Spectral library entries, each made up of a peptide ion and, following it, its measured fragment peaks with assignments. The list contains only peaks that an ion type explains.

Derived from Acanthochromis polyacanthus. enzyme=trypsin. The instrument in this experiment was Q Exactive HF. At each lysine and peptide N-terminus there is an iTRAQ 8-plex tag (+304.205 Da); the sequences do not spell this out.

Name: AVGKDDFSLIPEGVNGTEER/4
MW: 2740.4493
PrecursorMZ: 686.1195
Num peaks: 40
102.0555 6 imm. E
129.1025 6 int VG-28
157.0973 6 int VG
158.0933 3 y1-17
175.1193 33 y1
199.1080 41 int PE-28
201.1235 3 int SL
227.1027 36 int PE
259.0934 5 int EE
284.1243 28 int PEG
304.1621 25 y2
305.2101 25 whole tag
348.2520 2 a1
376.2475 45 b1
383.1937 7 int PEGV
433.2052 5 y3
447.3228 2 a2
475.3169 19 b2
534.2524 7 y4
540.3341 5 b5^2
544.2580 13 y10^2
591.2735 23 y5
597.8491 22 b6^2
671.3862 6 b7^2
688.2908 7 y6-17
705.3102 36 y6
705.8931 25 b8-18^2
714.9001 20 b8^2
762.4334 11 b9-18^2
771.4430 14 b9^2
804.3840 7 y7
827.9745 4 b10^2
843.3928 2 y8-18
844.3850 3 y8-17
861.4060 48 y8
972.4359 3 y9-18
973.4204 5 y9-17
990.4508 19 y9
1070.4800 9 y10-17
1087.5027 100 y10
Match probability: 99%

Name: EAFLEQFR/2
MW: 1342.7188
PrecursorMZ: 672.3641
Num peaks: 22
101.0712 15 imm. Q
102.0555 13 imm. E
112.0872 13 imm. R-17
157.1099 4 y1-18
158.0930 23 y1-17
175.1190 100 y1
305.1627 12 y2-17
305.2112 31 whole tag
322.1880 9 y2
406.2595 11 a1
434.2537 63 b1
450.2475 26 y3
477.3012 5 a2
505.2896 21 b2
579.2922 10 y4
624.3657 5 a3
652.3572 23 b3
692.3706 15 y5
765.4526 14 b4
839.4382 19 y6
894.4896 14 b5
910.4789 47 y7
Match probability: 99%

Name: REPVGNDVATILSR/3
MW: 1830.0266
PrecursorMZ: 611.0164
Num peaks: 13
102.0554 12 imm. E
158.0922 27 y1-17
175.1188 100 y1
245.1248 28 y2-17
262.1508 14 y2
375.2329 26 y3
488.3146 14 y4
536.7861 37 b7^2
573.3306 34 b2-17
589.3640 46 y5
660.4048 83 y6
759.4712 43 y7
874.5016 15 y8
Match probability: 99%